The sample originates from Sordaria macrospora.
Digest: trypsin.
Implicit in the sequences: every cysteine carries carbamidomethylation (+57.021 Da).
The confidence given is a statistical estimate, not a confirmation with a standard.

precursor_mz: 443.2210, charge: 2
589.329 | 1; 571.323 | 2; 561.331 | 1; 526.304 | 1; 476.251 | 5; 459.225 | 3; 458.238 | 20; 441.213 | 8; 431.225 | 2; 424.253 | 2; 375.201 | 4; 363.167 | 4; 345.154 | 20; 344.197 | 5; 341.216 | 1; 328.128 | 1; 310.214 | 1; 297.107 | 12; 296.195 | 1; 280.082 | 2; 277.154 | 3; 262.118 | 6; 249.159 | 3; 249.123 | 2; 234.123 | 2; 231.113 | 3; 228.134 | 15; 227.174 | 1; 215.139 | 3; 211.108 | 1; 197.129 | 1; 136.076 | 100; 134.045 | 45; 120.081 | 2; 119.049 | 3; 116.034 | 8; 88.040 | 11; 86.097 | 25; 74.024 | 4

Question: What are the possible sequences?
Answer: INFTLYD
Reliability: 98%

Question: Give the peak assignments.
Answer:
Imm-Y	136.076
y1	134.045
Imm-L/I	86.097
int(NFT-18)	345.154
b4-18	458.238
b2	228.134
y2	297.107
Imm-D	88.040
y1-18	116.034
int(NF)	262.118
b4	476.251
b3	375.201
int(NFT)	363.167
b4-17	459.225
int(TL)	215.139
int(LY)	277.154
int(LY-28)	249.159
int(FT-18)	231.113
int(NF-28)	234.123
int(FT)	249.123
b5-18	571.323
Imm-F	120.081
b2-17	211.108
b5	589.329
int(TL-18)	197.129